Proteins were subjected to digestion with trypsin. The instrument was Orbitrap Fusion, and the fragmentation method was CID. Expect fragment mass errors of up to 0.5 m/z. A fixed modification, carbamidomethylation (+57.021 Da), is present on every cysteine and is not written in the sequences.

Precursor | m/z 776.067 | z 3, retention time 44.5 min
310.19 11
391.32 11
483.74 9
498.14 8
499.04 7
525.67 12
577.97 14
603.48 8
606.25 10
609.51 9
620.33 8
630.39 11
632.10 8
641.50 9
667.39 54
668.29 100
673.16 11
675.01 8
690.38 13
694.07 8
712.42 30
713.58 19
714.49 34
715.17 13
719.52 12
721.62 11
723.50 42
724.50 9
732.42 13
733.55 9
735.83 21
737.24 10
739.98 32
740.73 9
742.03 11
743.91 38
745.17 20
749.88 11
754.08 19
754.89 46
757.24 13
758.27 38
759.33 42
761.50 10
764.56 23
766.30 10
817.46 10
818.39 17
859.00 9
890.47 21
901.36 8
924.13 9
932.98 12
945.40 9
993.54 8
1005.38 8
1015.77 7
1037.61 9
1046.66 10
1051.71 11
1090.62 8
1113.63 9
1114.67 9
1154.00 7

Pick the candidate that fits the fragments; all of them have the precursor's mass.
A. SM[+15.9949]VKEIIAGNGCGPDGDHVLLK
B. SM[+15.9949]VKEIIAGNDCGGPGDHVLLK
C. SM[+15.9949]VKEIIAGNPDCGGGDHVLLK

The answer is SM[+15.9949]VKEIIAGNGCGPDGDHVLLK, option A. The counts of b and y ions that match are 15 for A, 12 for B and 12 for C.

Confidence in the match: 0.99
Ions assigned:
391.32 → y7++
606.25 → y11++
609.51 → y5
667.39 → b13++
764.56 → b15-H2O++ or y7-NH3
817.46 → b7
932.98 → y18++
945.40 → b9
993.54 → y9
1046.66 → y20++
1090.62 → b21++